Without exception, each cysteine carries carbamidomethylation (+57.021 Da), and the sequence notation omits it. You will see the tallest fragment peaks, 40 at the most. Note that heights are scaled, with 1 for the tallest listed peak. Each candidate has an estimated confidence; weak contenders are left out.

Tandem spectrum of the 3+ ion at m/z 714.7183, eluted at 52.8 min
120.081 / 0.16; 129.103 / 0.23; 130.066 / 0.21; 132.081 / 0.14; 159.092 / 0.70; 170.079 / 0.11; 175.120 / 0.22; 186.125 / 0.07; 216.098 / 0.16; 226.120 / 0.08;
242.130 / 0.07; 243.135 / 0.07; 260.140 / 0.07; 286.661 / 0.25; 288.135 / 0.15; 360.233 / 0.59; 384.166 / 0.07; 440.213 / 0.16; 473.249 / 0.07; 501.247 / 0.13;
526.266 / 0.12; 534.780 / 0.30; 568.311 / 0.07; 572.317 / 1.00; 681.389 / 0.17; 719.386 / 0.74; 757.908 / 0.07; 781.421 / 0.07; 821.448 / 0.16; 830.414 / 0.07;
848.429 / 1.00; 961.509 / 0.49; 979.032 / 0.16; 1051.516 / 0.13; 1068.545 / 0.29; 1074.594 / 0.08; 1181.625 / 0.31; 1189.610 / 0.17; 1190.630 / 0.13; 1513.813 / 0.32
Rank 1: WTNVKPQVDLIEFPDGKR
P(correct): 99%
Not ruled out: none
Modifications: none
Molecular formula: C98H152N26O28
Calculated monoisotopic mass: 2141.1269 Da
Mass error: +2.9 ppm
Bond coverage: 11 of 17
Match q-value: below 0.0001
Species: Brucella abortus
Fragment ions: 572.32 (y5) | 848.43 (y7) | 719.39 (y6) | 159.09 (imm W) | 360.23 (y3) | 961.51 (y8) | 1513.81 (y13) | 1181.63 (b10) | 534.78 (b9^2+) | 1068.55 (b9) | 286.66 (y5^2+) | 175.12 (y1) | 1189.61 (y10) | 216.10 (int TN) | 821.45 (y14^2+) | 440.21 (int PQVD) | 120.08 (imm F) | 288.14 (b2) | 1051.52 (b9-17) | 501.25 (b4) | 526.27 (b9-17^2+) | 1074.59 (y9) | 226.12 (int PQ) | 243.14 (int IE) | 473.25 (a4) | 384.17 (b3-18) | 260.14 (a2) | 830.41 (y7-18) | 186.13 (int GK)

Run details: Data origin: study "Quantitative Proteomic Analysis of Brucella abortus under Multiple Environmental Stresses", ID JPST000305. Sample source (organism): Brucella abortus. Sample conditions: strain: 104-M; material: cells. Digestion was done with trypsin. Instrument used: Q Exactive.